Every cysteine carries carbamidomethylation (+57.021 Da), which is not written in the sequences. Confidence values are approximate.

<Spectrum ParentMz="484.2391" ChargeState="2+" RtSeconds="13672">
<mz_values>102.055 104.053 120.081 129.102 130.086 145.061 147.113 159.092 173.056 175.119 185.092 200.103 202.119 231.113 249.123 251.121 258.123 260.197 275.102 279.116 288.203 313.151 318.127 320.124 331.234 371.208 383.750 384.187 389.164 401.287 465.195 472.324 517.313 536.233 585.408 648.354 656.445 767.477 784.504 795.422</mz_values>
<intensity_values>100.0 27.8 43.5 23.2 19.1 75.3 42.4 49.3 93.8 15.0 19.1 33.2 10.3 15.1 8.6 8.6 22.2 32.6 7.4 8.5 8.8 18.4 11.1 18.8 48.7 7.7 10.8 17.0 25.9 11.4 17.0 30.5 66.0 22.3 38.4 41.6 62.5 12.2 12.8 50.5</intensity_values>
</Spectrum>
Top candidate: [Carbamyl]-EFMWALK (confident, 99%)
Monoisotopic mass: 966.4633 Da
Intensity explained: 72%
Bond coverage: 6 of 6
Precursor neutral mass: 966.464 Da
Order taken from the database: none
Identified fragments: {"102.055": "immonium E", "173.056": "b1", "145.061": "a1", "517.313": "y4", "795.422": "y6", "159.092": "immonium W", "331.234": "y3", "120.081": "immonium F", "147.113": "y1", "648.354": "y5", "260.197": "y2", "104.053": "immonium M", "389.164": "int(MWA)", "129.102": "y1-H2O", "536.233": "int(FMWA)", "258.123": "int(WA)", "130.086": "y1-NH3", "320.124": "b2", "465.195": "int(FMW)", "318.127": "int(MW)", "251.121": "int(FM-CO)", "279.116": "int(FM)", "371.208": "int(WAL)"}

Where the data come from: The analysed material came from Homo sapiens. Sample conditions: material: cell line; strain: SNU119. Enzyme: trypsin. For these spectra the fragmentation method was HCD.